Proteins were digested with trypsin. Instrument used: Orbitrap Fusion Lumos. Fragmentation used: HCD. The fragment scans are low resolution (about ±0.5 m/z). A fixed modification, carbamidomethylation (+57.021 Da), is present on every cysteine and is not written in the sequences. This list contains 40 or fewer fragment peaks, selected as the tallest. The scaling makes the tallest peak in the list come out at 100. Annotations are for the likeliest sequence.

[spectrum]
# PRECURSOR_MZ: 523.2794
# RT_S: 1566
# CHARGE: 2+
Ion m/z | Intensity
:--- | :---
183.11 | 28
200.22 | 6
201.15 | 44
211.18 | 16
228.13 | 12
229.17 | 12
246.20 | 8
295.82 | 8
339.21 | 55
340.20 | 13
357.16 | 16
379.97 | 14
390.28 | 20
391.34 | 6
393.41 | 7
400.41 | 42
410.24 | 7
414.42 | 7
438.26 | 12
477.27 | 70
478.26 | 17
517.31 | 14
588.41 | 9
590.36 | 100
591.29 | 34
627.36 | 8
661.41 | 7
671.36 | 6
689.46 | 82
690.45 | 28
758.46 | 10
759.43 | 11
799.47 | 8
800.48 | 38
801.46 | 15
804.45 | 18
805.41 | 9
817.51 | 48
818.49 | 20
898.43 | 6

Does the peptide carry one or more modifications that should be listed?
The answer is no.

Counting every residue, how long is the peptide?
A total of 10 residues.

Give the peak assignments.
390.28 (y(4)); 477.27 (y(5)); 590.36 (y(6)); 295.82 (y(6)²⁺); 689.46 (y(7)); 817.51 (y(8)); 229.17 (b(2)); 357.16 (b(3)); 671.36 (y(7)-H2O); 799.47 (y(8)-H2O); 800.48 (y(8)-NH3); 400.41 (y(8)-H2O²⁺); 898.43 (y(9)-H2O); 211.18 (b(2)-H2O); 339.21 (b(3)-H2O); 438.26 (b(4)-H2O); 201.15 (a(2)); 391.34 (y(4) 13C); 478.26 (y(5) 13C); 591.29 (y(6) 13C); 690.45 (y(7) 13C); 801.46 (y(8)-NH3 13C); 818.49 (y(8) 13C)

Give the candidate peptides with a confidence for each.
EVQVLSGGEK
Reliability: 0.99

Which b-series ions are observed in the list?
b2 and b3.

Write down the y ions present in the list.
y4, y5, y6, y7 and y8.

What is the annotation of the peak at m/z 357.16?
Identity of m/z 357.16: b(3) - the first 3 residues (EVQ), charge 1+.

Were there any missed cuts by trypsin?
No site was missed.